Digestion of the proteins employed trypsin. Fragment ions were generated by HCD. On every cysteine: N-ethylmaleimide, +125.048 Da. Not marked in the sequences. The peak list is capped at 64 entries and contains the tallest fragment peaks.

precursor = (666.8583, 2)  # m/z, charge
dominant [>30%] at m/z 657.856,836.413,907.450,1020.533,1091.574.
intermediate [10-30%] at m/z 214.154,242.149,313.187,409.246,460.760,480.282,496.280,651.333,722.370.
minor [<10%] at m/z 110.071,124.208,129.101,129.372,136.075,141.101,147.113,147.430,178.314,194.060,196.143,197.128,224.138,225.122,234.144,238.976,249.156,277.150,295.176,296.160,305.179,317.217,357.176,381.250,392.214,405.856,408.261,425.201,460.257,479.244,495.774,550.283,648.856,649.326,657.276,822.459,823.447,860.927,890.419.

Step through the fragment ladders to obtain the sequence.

The neutral mass calculated from the precursor m/z 666.8583 and charge 2+ is 1331.702 Da.

y ions read from the C-terminal end; the starting point is water plus a proton (19.018):
y1 147.113: +128.095 = K
y2 234.144: +87.031 = S
y3 305.179: +71.035 = A
y4 392.214: +87.035 = S
y5 479.244: +87.030 = S
y6 550.283: +71.039 = A
y7 651.333: +101.050 = T
y8 722.370: +71.037 = A
y9 836.413: +114.043 = N
y10 907.450: +71.037 = A
y11 1020.533: +113.083 = L/I
y12 1091.574: +71.041 = A
The whole peptide (MH+) lies 241.14 above the last y ion, matching a gap consistent with L/I + Q

Starting from a proton (1.007), the b series reads from the N-terminus:
b2 242.149: +241.142 = a gap consistent with L/I + Q
b3 313.187: +71.038 = A

Combined: <gap 241.142>ALANATASSASK. These steps give only the mass of each gap. Leu and Ile weigh the same, so both are written L.

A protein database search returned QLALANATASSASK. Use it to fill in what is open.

The gap of 241.142 is QL, calculated 241.143.
Its calculated mass is 1331.704 Da, and the precursor gives 1331.702.

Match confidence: 99%
What each peak is: y1 +K 147.113; y2 +S 234.144; y3 +A 305.179; y4 +S 392.214; y5 +S 479.244; y6 +A 550.283; y7 +T 651.333; y8 +A 722.370; y9 +N 836.413; y10 +A 907.450; y11 +L 1020.533; y12 +A 1091.574; b2 +QL 242.149; b3 +A 313.187; y1-H2O 129.101; y10-NH3 890.419; b2-H2O 224.138; b2-NH3 225.122; b3-H2O 295.176; b3-NH3 296.160; b4-H2O 408.261; b4-NH3 409.246; b5-NH3 480.282; a2 214.154; prec-H2O^2+ 657.856